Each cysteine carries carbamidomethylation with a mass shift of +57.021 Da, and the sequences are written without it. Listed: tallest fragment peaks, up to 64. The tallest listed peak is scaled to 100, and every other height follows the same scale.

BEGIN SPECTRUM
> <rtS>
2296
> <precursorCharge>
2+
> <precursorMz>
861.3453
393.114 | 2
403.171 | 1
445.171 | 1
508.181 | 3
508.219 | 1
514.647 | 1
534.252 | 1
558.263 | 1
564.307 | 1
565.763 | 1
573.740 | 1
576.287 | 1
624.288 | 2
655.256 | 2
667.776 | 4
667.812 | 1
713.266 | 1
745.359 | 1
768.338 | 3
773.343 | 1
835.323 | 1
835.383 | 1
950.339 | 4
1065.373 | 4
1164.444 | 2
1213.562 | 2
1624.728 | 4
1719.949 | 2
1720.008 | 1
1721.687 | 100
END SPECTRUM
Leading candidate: [-17.0265]-QFEGLVDDCEY[+79.9663]KR 0.90
Formula: C71H105N18O28PS
Monoisotopic mass: 1720.6804 Da
Precursor mass error: -2.5 ppm
Explained intensity: 77%
Backbone bonds with an ion: 6 of 12
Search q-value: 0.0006
From protein: Disks large-associated protein 5 (DLGAP5, Q15398)
Protein positions: 484-496
Species: Homo sapiens
Fragment ions: b4 (445.171); b5 (558.263); y10^2 (667.776); y5 (835.323); y6 (950.339); y7 (1065.373); y8 (1164.444); p (1721.687)

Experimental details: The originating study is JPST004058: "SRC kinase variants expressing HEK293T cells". The sample derives from Homo sapiens. Conditions of this sample: strain: HEK293T; material: cell lysate; extract: TiO2 phosphopeptide enrichment. Protease for the digest: trypsin.